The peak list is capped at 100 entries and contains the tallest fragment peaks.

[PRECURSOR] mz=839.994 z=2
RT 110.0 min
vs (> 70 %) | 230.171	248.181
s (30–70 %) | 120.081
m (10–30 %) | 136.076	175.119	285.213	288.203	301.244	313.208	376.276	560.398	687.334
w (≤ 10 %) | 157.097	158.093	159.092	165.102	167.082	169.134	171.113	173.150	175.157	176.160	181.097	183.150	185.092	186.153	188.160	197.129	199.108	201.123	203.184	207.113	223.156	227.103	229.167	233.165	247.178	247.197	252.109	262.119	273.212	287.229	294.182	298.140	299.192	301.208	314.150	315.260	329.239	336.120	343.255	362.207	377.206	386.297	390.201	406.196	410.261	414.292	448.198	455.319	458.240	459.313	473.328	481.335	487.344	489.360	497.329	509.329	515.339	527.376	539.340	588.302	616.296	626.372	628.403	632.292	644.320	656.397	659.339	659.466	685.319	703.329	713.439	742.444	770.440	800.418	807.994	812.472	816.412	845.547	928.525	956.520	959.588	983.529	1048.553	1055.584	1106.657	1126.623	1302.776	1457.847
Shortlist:
1) [+229.1629]-M[+15.9949]PVFNWVALK[+229.1629] 0.95
PTMs: a TMT 6/10/11-plex tag on the N-terminus, oxidation on M1 and a TMT 6/10/11-plex tag on K10; Theoretical neutral mass: 1677.9682 Da; Matched intensity: 38%; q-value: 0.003; From protein: Formin-like protein 2 (Fmnl2, A2APV2); Protein's organism: Mus musculus; Order not shown by the fragments: P2-V3
Peak annotations: immonium F = 120.081 | immonium W = 159.092 | cleaved tag = 230.171 | y1 = 376.276 | b1 = 377.206 | b2-CH4SO = 410.261 | y2 = 489.360 | b3-CH4SO = 509.329 | y3 = 560.398 | b4-CH4SO = 656.397 | y4 = 659.466 | b5-CH4SO = 770.440 | prec-CH4SO++ = 807.994 | y5 = 845.547 | b6-CH4SO = 956.520 | y6 = 959.588 | b7-CH4SO = 1055.584 | y7 = 1106.657 | b8-CH4SO = 1126.623 | y9 = 1302.776

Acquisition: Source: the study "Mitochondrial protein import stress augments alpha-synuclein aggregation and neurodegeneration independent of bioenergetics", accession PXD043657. Biological source: Mus musculus. Sample details: material: spinal cord, Triton X-100 insoluble fraction; extract: 0.5% Triton X-100 insoluble fraction. The enzyme used for digestion was trypsin. Acquisition was done on Orbitrap Fusion Lumos.